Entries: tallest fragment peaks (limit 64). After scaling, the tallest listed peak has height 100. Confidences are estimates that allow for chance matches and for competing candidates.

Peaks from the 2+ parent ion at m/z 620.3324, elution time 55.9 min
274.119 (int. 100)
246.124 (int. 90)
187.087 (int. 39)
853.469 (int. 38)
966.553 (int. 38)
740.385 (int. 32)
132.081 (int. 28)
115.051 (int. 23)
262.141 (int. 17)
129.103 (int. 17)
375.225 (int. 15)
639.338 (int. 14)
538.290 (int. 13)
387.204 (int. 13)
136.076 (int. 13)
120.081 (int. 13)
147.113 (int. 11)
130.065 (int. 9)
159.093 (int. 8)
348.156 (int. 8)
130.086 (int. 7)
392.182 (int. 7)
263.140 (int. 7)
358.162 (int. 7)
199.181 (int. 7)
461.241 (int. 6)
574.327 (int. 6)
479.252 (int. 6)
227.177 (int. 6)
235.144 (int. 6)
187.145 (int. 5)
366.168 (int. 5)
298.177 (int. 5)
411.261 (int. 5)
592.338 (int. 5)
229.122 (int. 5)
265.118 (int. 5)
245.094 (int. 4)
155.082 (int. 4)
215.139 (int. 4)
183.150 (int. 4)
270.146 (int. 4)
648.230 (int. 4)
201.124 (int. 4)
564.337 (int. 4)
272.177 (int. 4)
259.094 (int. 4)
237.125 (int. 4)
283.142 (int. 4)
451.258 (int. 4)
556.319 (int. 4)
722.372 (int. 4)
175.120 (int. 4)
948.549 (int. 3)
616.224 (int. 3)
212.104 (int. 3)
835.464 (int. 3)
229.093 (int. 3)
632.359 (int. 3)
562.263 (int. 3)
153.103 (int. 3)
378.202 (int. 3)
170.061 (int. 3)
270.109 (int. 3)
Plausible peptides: {"SWLLTTYLDK": "80%", "SWLITTYLDK": "20%"}
The I/L forms fit the peaks equally well.
Measured neutral mass: 1238.650 Da
Peak labels, assuming the first:
ion	m/z
y(1)-H2O	129.103
y(1)-NH3	130.086
Y immonium	136.076
y(1)	147.113
W immonium	159.093
int. LT-CO	187.145
int. LL-CO	199.181
int. LT	215.139
int. LL	227.177
int. TY-CO	237.125
a(2)	246.124
y(2)	262.141
int. TY	265.118
b(2)	274.119
int. TTY-H2O	348.156
int. TTY	366.168
y(3)	375.225
int. TYL	378.202
b(3)	387.204
int. YLD	392.182
int. LTTY	479.252
y(4)	538.290
y(5)	639.338
y(6)-H2O	722.372
y(6)	740.385
y(7)-H2O	835.464
y(7)	853.469
y(8)-H2O	948.549
y(8)	966.553

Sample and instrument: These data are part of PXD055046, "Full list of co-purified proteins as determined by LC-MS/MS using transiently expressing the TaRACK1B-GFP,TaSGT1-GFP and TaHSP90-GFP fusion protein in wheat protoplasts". The sample under study is from Triticum aestivum. Sample details: material: protoplasts; genotype: transient expression of TaSGT1-GFP; treatment: bait TaSGT1-GFP; time: 16 h after transfection; extract: immunoprecipitation eluate. Proteolytic enzyme: trypsin. Fragment ions were generated by HCD.